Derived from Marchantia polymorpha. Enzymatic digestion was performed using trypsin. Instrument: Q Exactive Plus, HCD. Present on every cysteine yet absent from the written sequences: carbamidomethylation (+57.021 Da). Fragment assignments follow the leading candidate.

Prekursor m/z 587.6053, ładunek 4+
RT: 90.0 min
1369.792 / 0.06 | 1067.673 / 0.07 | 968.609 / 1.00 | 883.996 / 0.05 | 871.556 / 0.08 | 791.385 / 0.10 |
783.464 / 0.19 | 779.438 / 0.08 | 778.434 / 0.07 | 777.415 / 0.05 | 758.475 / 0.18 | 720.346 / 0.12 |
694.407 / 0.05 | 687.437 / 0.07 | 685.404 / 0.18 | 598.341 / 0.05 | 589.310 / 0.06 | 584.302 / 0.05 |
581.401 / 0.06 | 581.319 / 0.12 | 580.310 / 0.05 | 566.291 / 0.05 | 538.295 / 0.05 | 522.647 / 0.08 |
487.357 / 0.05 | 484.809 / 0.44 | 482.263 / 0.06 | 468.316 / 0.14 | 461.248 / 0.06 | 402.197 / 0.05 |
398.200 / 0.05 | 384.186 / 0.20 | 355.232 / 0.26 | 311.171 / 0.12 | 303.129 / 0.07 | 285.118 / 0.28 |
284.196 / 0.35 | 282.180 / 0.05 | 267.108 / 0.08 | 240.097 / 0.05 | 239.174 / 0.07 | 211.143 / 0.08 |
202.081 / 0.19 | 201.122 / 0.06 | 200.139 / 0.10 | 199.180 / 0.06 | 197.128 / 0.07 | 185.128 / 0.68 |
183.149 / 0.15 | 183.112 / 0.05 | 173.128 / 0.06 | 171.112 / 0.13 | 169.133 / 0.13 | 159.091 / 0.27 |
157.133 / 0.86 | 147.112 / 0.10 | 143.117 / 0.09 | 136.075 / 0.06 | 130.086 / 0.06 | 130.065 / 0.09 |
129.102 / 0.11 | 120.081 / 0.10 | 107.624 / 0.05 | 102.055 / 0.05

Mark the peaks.
- 147.112: y1+
- 487.357: y4+
- 687.437: y6+
- 758.475: y7+
- 871.556: y8+
- 968.609: y9+
- 484.809: y9++
- 1067.673: y10+
- 1369.792: y13+
- 685.404: y13++
- 783.464: y15++
- 522.647: y15+++
- 883.996: y17++
- 185.128: b2+
- 284.196: b3+
- 355.232: b4+
- 468.316: b5+
- 581.401: b6+
- 129.102: y1-H2O+
- 130.086: y1-NH3+
- 157.133: a2+
- 143.117: internal-VA-CO
- 169.133: internal-PV-CO
- 171.112: internal-VA
- 173.128: internal-IS-CO
- 183.112: internal-IS-H2O
- 183.149: internal-PI-CO
- 197.128: internal-PV
- 201.122: internal-IS
- 202.081: internal-SN
- 211.143: internal-PI
- 282.180: internal-PIA
- 285.118: internal-NST-H2O
- 303.129: internal-NST
- 311.171: internal-NPV
- 398.200: internal-SNPV
- 402.197: internal-VNST
- 102.055: imm E

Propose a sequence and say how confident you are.
- AIVAIISNPVNSTVPIAAEVLKK [99%]

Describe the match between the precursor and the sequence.
Calculated m/z: 587.6044; error: +1.5 ppm.

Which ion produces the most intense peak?
The signal at m/z 968.609 corresponds to y9+, namely the last 9 residues (PIAAEVLKK), charge 1+.

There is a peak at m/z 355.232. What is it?
For m/z 355.232, the assignment is b4+: the first 4 residues (AIVA), charge 1+.

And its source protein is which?
Malate dehydrogenase (AXG93_3384s1160, A0A176WH29), residues 149 to 171.